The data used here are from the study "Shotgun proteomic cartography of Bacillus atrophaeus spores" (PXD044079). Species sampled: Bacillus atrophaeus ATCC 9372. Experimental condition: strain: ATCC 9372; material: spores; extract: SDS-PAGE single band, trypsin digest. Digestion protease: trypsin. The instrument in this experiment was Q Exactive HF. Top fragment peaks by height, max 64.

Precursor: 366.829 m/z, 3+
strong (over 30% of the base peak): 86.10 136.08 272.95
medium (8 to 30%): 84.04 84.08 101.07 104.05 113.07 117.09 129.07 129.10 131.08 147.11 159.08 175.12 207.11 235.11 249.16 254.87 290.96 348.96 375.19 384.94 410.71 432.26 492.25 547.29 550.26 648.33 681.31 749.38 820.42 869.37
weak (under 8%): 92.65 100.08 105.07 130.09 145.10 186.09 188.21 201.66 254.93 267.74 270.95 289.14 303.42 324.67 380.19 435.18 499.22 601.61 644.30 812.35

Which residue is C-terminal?
Lysine (K)

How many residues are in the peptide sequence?
It contains 10 residues.

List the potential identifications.
TGAGMMDC(+57.02)KK
Estimated confidence: 99%
Competing matches: none close

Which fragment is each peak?
- imm K-NH3, 84.08
- imm M, 104.05
- y1-H2O, 129.10
- y1-NH3, 130.09
- a2, 131.08
- y1, 147.11
- b2, 159.08
- y7^2, 435.18
- y9^2, 499.22
- y4, 550.26
- y5, 681.31
- y6, 812.35
- y7, 869.37

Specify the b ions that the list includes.
b2.